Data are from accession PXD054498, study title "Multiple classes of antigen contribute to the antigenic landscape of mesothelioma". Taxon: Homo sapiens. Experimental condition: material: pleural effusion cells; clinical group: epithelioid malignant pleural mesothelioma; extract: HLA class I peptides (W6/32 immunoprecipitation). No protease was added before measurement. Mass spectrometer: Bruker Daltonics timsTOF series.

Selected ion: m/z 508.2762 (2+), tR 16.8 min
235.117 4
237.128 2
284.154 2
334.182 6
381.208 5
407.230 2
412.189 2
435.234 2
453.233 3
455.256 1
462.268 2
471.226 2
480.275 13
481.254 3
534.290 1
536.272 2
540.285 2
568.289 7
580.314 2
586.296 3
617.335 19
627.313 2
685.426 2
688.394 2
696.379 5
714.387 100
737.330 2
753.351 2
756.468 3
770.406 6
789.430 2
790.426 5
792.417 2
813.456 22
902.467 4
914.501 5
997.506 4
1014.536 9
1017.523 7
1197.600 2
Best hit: TTVPHVFSK
Est. probability: 0.99
Modified residues: none | Chemical formula: C47H74N12O13 | Monoisotopic mass: 1014.5498 Da | Precursor error: -11.8 ppm | Intensity explained: 75% | Bonds covered: 6 of 8 | Source protein: Mitogen-activated protein kinase kinase kinase 1 (MAP3K1, Q13233) | Position in protein: 828-836 | Order not shown by the fragments: F7-K9
Fragment annotation: 235.117 [int. PH], 237.128 [int. HV], 284.154 [b3-18], 334.182 [int. VPH], 381.208 [y3], 407.230 [y7^2+], 435.234 [int. TVPH], 462.268 [y4-18], 471.226 [int. HVFS], 480.275 [y4], 481.254 [int. PHVF], 536.272 [b5], 568.289 [int. PHVFS], 617.335 [y5], 696.379 [y6-18], 714.387 [y6], 813.456 [y7], 914.501 [y8]